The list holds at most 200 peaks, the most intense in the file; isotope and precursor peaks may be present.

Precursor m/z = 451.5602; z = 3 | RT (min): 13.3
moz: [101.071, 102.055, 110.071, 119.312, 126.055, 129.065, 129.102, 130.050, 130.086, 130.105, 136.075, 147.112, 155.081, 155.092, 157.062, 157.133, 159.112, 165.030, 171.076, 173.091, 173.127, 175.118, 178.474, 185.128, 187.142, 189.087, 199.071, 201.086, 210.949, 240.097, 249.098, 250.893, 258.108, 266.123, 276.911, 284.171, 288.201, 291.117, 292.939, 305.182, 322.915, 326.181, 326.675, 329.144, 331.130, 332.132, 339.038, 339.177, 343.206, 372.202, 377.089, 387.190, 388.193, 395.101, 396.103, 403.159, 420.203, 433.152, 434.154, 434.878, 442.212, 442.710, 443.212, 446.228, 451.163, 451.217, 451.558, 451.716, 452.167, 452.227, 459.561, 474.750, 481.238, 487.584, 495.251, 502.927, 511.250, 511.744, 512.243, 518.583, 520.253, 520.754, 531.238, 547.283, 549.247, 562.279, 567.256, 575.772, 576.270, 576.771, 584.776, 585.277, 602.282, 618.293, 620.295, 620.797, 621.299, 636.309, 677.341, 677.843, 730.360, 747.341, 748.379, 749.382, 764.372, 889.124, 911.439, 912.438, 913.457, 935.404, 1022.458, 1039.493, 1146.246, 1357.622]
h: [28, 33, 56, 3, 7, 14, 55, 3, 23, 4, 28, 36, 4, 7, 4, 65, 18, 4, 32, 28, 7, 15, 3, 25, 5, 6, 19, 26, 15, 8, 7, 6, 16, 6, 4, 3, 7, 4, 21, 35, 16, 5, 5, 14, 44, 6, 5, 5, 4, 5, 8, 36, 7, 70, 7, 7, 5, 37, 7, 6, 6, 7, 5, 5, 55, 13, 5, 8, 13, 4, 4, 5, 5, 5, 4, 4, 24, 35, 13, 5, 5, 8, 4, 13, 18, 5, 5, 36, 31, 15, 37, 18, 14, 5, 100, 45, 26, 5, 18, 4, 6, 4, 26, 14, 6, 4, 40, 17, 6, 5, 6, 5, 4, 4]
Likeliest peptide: LAEQYAKEN(+0.98)GTK
Confidence: 99%
Modifications: deamidation on N9 | Calculated monoisotopic mass: 1351.6620 Da | Precursor error: -2.4 ppm | Cleavages seen: 10 of 11 | Source protein: Ornithine transcarbamylase, mitochondrial (OTC, P00480) | Protein positions: 232-243 | Observed mass: 1351.659 Da | Stretches of unproven order: G10-T11
Identified fragments: 101.071 imm(Q), 102.055 imm(E), 129.102 y1-H2O, 130.086 y1-NH3, 130.105 y1-H2O iso1, 136.075 imm(Y), 147.112 y1, 157.133 a2, 173.091 internal-AE-CO, 185.128 b2, 201.086 internal-AE, 240.097 internal-EQ-H2O, 258.108 internal-EQ, 266.123 y5-H2O 2+, 305.182 y3, 329.144 internal-AEQ, 339.177 y6 2+, 420.203 y4, 451.558 precursor 3+, 511.250 y9-H2O 2+, 511.744 y9-NH3 2+, 512.243 y9-NH3 2+ iso1, 520.253 y9 2+, 531.238 y5-H2O, 549.247 y5, 575.772 y10-H2O 2+, 576.270 y10-H2O 2+ iso1, 576.771 y10-H2O 2+ iso2, 584.776 y10 2+, 585.277 y10 2+ iso1, 620.295 y11 2+, 620.797 y11 2+ iso1, 621.299 y11 2+ iso2, 677.341 y6, 730.360 y7-H2O, 748.379 y7, 749.382 y7 iso1, 911.439 y8, 912.438 y8 iso1, 1022.458 y9-NH3, 1039.493 y9

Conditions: The sample is from Homo sapiens. The digestion used trypsin. Peptides were fragmented with HCD.